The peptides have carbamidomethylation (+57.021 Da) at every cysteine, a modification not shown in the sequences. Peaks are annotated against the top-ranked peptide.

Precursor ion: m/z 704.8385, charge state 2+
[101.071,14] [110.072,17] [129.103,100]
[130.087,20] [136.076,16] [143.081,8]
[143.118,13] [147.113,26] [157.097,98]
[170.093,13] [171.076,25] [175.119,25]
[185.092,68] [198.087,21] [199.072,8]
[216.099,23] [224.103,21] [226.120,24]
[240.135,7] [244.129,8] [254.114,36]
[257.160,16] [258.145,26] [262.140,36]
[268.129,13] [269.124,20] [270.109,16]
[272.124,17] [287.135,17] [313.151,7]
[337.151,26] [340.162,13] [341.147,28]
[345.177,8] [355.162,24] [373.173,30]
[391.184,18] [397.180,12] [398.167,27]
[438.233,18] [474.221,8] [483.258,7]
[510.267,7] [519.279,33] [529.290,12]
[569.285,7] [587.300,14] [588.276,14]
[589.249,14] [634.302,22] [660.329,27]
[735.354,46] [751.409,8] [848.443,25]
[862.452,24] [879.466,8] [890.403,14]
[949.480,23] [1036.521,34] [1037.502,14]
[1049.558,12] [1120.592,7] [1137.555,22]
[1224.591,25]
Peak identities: 129.103 y1-H2O | 157.097 a2 | 185.092 b2 | 735.354 y6 | 262.140 y2 | 254.114 b3-H2O | 1036.521 y9 | 519.279 y4 | 373.173 b4 | 147.113 y1 | 258.145 internal KE | 848.443 y7 | 1224.591 y11 | 355.162 b4-H2O | 949.480 y8 | 634.302 y5 | 1137.555 y10 | 130.087 y1-NH3 | 391.184 y3 | 272.124 b3 | 890.403 b9 | 587.300 internal PSTSTI | 345.177 a4 | 244.129 a3 | 474.221 internal TDKE | 240.135 internal KE-H2O | 569.285 y10 2+
ID: SPSTSTITDKEDK, probability 0.90
Formula: C57H97N15O26; Monoisotopic mass: 1407.6729 Da; Mass error: -7.4 ppm; Bond coverage: 11 of 12; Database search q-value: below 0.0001; From protein: non-specific serine/threonine protein kinase (stk-50, Q7RVX6); Protein positions: 24-36

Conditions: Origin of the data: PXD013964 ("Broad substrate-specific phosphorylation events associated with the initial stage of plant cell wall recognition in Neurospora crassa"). The sample originates from Neurospora crassa. Experimental condition: strain: FGSC 2489; genotype: wild type; medium: Vogel's salts, pre-grown on 2% sucrose; treatment: D-galacturonic acid + L-rhamnose; dose: 1 mM each; time: 2 minute. Peptides were produced with trypsin as the protease. Run on Q Exactive.